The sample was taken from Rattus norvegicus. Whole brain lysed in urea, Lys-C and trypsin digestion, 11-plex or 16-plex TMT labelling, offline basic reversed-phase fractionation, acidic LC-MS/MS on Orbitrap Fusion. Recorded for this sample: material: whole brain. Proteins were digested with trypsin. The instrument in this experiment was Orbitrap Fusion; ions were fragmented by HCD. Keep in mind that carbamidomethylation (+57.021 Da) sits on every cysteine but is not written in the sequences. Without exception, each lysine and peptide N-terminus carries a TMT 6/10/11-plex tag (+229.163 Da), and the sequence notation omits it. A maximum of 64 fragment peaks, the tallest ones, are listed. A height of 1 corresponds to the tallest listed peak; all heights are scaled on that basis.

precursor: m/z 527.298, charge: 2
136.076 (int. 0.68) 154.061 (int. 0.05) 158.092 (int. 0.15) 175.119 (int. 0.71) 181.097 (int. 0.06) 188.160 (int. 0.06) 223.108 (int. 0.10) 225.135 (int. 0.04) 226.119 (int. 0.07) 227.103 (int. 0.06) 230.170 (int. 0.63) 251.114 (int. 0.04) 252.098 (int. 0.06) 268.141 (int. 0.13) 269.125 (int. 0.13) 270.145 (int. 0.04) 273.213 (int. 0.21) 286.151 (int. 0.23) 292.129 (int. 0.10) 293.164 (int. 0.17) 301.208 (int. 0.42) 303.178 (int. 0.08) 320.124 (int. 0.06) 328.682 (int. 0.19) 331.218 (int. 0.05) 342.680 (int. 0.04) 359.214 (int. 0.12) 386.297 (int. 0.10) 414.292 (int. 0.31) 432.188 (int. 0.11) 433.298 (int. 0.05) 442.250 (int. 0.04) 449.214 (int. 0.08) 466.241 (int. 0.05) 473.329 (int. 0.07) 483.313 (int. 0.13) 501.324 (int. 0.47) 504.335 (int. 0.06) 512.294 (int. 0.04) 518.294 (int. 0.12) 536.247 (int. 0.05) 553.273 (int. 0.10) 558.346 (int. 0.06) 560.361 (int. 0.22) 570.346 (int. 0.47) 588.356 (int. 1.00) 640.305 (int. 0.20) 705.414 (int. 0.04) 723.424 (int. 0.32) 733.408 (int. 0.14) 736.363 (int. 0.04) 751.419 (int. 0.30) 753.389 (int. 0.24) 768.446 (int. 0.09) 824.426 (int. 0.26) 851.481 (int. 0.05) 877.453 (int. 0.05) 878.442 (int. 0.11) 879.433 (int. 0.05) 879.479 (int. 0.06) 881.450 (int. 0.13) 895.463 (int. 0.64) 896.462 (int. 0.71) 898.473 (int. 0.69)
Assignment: ALSSYQR
Certainty: very high
Bond coverage: 6 of 6; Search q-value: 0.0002; Order not fixed by the main ion series: none
Fragment matches: Y immonium 136.076; y1-NH3 158.092; y1 175.119; intact tag 230.170; a1 273.213; y2-NH3 286.151; internal YQ 292.129; b1 301.208; y2 303.178; a2 386.297; b2 414.292; y3-NH3 449.214; y3 466.241; a3 473.329; b3-H2O 483.313; b3 501.324; precursor-H2O++ 518.294; y4-NH3 536.247; y4 553.273; a4 560.361; b4-H2O 570.346; b4 588.356; y5 640.305; a5 723.424; b5-H2O 733.408; y6-NH3 736.363; b5 751.419; y6 753.389; a6 851.481; b6 879.479